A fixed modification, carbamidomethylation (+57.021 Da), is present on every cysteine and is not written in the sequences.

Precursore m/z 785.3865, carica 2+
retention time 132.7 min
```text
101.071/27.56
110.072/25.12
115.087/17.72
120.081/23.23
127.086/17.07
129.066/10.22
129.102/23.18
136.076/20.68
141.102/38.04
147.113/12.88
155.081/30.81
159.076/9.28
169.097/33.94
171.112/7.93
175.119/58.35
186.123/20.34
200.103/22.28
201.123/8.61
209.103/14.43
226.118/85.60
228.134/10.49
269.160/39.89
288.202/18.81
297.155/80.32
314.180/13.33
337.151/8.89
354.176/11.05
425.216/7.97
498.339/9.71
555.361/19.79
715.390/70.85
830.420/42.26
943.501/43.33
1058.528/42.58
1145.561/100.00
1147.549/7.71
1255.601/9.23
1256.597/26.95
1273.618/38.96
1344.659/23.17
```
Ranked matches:
1. AGPAQSDLDCGPLIR (prob. 0.99)
Modifications: only the fixed ones
Elemental formula: C65H108N20O23S
Monoisotopic mass: 1568.7617 Da
Mass error: -2.1 ppm
Share of listed intensity explained: 80%
Bonds covered: 12 of 14
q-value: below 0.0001
Protein match: Aldehyde dehydrogenase (NAD) family protein (L490_4797, A0ABR4RFC1)
Location: 309-323
Taxon: Bordetella bronchiseptica
Neutral mass: 1568.758 Da
Explained peaks: a2 = 101.071; int. GP-28 = 127.086; b2 = 129.066; int. PA-28 = 141.102; int. GP = 155.081; int. PA = 169.097; y1 = 175.119; int. AQ = 200.103; b3 = 226.118; a4 = 269.160; y2 = 288.202; b4 = 297.155; int. GPAQ = 354.176; b5 = 425.216; y4 = 498.339; y5 = 555.361; y6 = 715.390; y7 = 830.420; y8 = 943.501; y9 = 1058.528; y10 = 1145.561; y11-18 = 1255.601; y11-17 = 1256.597; y11 = 1273.618; y12 = 1344.659

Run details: Biological source: Bordetella bronchiseptica. French press lysis; ultracentrifugation into soluble and insoluble fractions; short SDS-PAGE stacking, one gel slice per sample, in-gel trypsin digestion; nanoLC C18 500 mm, 170 min gradient; Q Exactive HCD top-15 DDA. Recorded for this sample: material: cells; medium: Stainer-Scholte medium. The enzyme used for digestion was trypsin. MS instrument: Q Exactive.